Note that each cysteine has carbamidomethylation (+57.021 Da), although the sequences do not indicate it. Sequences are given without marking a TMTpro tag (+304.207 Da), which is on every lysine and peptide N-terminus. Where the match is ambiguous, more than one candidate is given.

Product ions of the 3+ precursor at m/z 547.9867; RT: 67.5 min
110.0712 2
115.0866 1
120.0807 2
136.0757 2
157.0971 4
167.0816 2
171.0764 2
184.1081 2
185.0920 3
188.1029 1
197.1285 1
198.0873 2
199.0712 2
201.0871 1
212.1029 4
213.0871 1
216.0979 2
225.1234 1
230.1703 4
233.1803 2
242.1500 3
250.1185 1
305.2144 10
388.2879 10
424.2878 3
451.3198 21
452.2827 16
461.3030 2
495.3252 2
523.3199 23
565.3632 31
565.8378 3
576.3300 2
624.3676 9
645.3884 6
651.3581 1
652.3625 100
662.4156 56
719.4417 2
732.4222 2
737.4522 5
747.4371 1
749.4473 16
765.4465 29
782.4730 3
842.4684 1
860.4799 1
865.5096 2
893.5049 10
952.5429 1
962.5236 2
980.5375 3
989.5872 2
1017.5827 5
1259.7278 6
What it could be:
#1 FAELQSPNK: 99%
Modified residues: only the fixed ones; Molecular formula: C62[13C]14H122N14[15N]4O21; Mass error: -0.0 ppm; Explained intensity: 87%; Bond coverage: 8 of 8; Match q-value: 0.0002; Observed mass: 1640.938 Da; Residues whose order the peaks leave open: none
Fragment assignments:
120.0807: immonium F
157.0971: int(SP-CO)
167.0816: int(SP-H2O)
184.1081: int(PN-CO)
185.0920: int(SP)
188.1029: int(QS-CO)
198.0873: int(QS-H2O)
201.0871: int(AE)
212.1029: int(PN)
216.0979: int(QS)
242.1500: int(LQ)
305.2144: cleaved tag
424.2878: a1
451.3198: y1
452.2827: b1
495.3252: a2
523.3199: b2
565.3632: y2
624.3676: a3
645.3884: y3-NH3
652.3625: b3
662.4156: y3
732.4222: y4-NH3
737.4522: a4
747.4371: b4-H2O
749.4473: y4
765.4465: b4
860.4799: y5-NH3
865.5096: a5
893.5049: b5
952.5429: a6
962.5236: b6-H2O
980.5375: b6

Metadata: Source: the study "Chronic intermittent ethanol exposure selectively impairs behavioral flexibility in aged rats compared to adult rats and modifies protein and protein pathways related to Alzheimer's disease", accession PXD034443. Sample from Rattus norvegicus. Digested with trypsin. Spectra were acquired on Q Exactive HF.